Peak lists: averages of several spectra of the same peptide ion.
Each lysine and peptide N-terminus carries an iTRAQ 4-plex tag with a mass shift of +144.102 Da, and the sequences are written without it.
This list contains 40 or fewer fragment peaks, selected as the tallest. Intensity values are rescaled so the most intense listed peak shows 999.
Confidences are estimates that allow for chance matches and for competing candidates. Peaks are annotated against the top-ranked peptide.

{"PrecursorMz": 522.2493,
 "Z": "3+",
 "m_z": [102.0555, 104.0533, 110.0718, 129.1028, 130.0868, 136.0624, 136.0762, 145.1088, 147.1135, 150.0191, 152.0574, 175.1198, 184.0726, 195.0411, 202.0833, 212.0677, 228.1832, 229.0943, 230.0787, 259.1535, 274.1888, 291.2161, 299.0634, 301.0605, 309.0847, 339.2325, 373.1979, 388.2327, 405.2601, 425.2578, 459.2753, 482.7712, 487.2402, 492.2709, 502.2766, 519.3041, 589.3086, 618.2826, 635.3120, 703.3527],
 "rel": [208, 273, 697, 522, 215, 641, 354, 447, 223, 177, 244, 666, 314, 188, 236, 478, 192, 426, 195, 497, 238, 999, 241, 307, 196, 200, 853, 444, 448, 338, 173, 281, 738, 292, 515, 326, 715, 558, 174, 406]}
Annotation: y1 (175.12) | y2 (274.19) | y3 (388.23) | y4 (502.28) | y5 (589.31) | y6 (703.35) | b1 (259.15) | b2 (373.20) | a3 (492.27) | intact tag (145.11)
Possible peptides:
1. NNFNNNNSNNVR 99%
Mods: only the fixed ones
Share of listed intensity explained: 32%
Bonds covered: 8 of 11
Protein: Origin recognition complex subunit 5 (ORC5, O96237)
Taxon: Plasmodium falciparum

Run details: The sample derives from Plasmodium falciparum. Fragmentation technique: HCD.